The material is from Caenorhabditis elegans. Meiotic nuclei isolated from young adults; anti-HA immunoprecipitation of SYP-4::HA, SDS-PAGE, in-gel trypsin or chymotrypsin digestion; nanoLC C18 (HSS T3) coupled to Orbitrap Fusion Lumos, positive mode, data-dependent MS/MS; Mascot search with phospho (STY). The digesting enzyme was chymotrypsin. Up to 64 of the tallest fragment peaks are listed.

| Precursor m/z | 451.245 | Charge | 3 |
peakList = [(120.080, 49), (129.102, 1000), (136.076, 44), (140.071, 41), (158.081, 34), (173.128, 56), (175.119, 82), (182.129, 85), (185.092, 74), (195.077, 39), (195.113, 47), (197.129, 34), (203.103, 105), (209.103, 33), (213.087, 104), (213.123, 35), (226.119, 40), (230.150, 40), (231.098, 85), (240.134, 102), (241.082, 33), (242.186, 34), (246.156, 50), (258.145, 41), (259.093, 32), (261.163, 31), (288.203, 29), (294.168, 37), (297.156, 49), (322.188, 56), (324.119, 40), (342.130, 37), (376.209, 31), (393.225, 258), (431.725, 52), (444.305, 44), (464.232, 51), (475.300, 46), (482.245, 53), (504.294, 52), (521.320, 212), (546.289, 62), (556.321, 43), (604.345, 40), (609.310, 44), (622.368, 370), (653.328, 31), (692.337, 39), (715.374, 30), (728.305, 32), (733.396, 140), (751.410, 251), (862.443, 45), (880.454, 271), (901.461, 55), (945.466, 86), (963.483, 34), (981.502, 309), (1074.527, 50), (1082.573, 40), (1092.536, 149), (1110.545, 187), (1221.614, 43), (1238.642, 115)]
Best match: LKETEETKARF, secure
Mods: none
Formula: C59H98N16O20
Calculated mass: 1350.7143 Da
Explained intensity: 56%
Organism: Caenorhabditis elegans
Order taken from the database: R10-F11
Fragment ions:
m/z 622.368: y5
m/z 981.502: y8
m/z 880.454: y7
m/z 393.225: y3
m/z 751.410: y6
m/z 521.320: y4
m/z 1110.545: y9
m/z 1092.536: y9-H2O
m/z 733.396: y6-H2O
m/z 1238.642: y10
m/z 203.103: int. ET-CO
m/z 213.087: int. ET-H2O
m/z 240.134: int. KE-H2O
m/z 231.098: int. ET
m/z 322.188: y2
m/z 482.245: y8-H2O++
m/z 504.294: y4-NH3
m/z 431.725: y7-H2O++
m/z 120.080: immonium F
m/z 862.443: y7-H2O
m/z 1221.614: y10-NH3
m/z 258.145: int. KE
m/z 230.150: int. TK
m/z 963.483: y8-H2O
m/z 242.186: b2
m/z 241.082: int. EE-H2O
m/z 259.093: int. EE
m/z 261.163: y4++
m/z 376.209: y6++